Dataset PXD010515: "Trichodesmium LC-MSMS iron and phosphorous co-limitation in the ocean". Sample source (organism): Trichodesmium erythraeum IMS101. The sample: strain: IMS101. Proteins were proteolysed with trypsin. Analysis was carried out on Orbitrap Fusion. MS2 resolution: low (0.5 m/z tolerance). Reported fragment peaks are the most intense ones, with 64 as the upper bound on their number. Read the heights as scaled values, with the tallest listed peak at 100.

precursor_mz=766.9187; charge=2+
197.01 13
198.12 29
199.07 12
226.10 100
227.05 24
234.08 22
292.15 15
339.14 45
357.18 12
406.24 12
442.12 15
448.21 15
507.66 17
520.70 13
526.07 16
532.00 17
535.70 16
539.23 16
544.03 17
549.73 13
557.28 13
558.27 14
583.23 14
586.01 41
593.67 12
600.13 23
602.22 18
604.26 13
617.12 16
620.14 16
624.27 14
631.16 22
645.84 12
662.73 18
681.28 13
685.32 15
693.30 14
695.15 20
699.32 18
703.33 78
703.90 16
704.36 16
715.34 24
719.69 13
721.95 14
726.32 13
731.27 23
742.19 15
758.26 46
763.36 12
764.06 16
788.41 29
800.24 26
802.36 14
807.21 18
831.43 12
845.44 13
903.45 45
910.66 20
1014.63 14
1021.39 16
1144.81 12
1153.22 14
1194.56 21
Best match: PQLYQTVPASTISK (very strong)
Modified residues: none | Monoisotopic mass: 1531.8246 Da | Intensity explained: 36% | Backbone bonds with an ion: 7 of 13 | Measured neutral mass: 1531.823 Da
Labelled peaks:
197.01 13 n/a
198.12 29 a2
199.07 12 n/a
226.10 100 b2
227.05 24 n/a
234.08 22 y2
292.15 15 n/a
339.14 45 b3
357.18 12 n/a
406.24 12 n/a
442.12 15 n/a
448.21 15 y4
507.66 17 n/a
520.70 13 n/a
526.07 16 n/a
532.00 17 n/a
535.70 16 n/a
539.23 16 n/a
544.03 17 n/a
549.73 13 n/a
557.28 13 n/a
558.27 14 n/a
583.23 14 n/a
586.01 41 n/a
593.67 12 n/a
600.13 23 n/a
602.22 18 a5
604.26 13 n/a
617.12 16 n/a
620.14 16 n/a
624.27 14 n/a
631.16 22 n/a
645.84 12 n/a
662.73 18 n/a
681.28 13 n/a
685.32 15 y7-H2O
693.30 14 n/a
695.15 20 n/a
699.32 18 n/a
703.33 78 y7
703.90 16 n/a
704.36 16 n/a
715.34 24 n/a
719.69 13 n/a
721.95 14 n/a
726.32 13 n/a
731.27 23 b6
742.19 15 n/a
758.26 46 prec-H2O 2+
763.36 12 n/a
764.06 16 n/a
788.41 29 n/a
800.24 26 n/a
802.36 14 y8
807.21 18 n/a
831.43 12 n/a
845.44 13 n/a
903.45 45 y9
910.66 20 n/a
1014.63 14 n/a
1021.39 16 n/a
1144.81 12 n/a
1153.22 14 n/a
1194.56 21 y11